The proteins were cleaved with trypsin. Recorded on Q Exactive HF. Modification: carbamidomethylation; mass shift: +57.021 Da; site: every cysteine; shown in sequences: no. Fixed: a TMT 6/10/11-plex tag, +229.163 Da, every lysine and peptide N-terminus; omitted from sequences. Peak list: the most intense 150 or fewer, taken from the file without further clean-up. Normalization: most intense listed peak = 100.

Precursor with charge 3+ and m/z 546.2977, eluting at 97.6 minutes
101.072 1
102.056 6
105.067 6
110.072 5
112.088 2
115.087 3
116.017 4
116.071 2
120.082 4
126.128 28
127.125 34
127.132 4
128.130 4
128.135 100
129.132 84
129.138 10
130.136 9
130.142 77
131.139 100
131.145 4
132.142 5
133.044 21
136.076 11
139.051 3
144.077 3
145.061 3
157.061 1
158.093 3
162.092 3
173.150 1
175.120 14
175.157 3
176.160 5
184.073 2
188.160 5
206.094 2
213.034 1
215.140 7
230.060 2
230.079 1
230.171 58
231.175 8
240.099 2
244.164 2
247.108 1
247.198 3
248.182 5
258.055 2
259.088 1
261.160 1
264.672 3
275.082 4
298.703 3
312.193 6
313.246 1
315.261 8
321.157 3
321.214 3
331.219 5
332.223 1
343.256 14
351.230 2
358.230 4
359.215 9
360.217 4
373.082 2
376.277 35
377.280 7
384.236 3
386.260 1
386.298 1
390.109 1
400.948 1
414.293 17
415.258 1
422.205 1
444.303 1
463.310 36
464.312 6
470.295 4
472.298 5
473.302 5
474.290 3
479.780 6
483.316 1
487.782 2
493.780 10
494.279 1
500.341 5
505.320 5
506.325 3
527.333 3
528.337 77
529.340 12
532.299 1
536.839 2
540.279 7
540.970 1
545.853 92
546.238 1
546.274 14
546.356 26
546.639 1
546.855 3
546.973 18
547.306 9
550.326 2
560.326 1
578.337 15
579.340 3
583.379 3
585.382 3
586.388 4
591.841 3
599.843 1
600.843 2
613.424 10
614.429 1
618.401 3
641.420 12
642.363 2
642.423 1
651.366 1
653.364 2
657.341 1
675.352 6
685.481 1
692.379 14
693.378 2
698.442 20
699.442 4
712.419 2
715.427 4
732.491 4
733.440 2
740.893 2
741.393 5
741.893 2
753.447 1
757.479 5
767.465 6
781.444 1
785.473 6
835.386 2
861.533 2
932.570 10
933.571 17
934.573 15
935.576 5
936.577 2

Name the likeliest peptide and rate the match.
IANLGSCNDSK [confident]

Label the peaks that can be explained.
376.277	y1+
463.310	y2+
578.337	y3+
692.379	y4+
343.256	b1+
414.293	b2+
528.337	b3+
641.420	b4+
698.442	b5+
785.473	b6+
560.326	y3-H2O+
675.352	y4-NH3+
835.386	y5-NH3+
767.465	b6-H2O+
315.261	a1+
386.298	a2+
500.341	a3+
613.424	a4+
757.479	a6+
145.061	int(GS)
230.079	int(ND)
275.082	int(CN)
390.109	int(CND)
133.044	C(cam) immonium
230.171	whole tag
126.128	reporter
127.125	reporter
127.132	reporter
128.130	reporter
128.135	reporter
129.132	reporter
129.138	reporter
130.136	reporter
130.142	reporter
131.139	reporter
131.145	reporter
132.142	reporter M+1
231.175	whole tag M+1
377.280	y1+ M+1
464.312	y2+ M+1
529.340	b3+ M+1
579.340	y3+ M+1
614.429	a4+ M+1
642.423	b4+ M+1
693.378	y4+ M+1
699.442	b5+ M+1

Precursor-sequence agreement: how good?
The computed m/z is 546.2958; the error is therefore +3.5 ppm.

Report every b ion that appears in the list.
b1, b2, b3, b4, b5 and b6.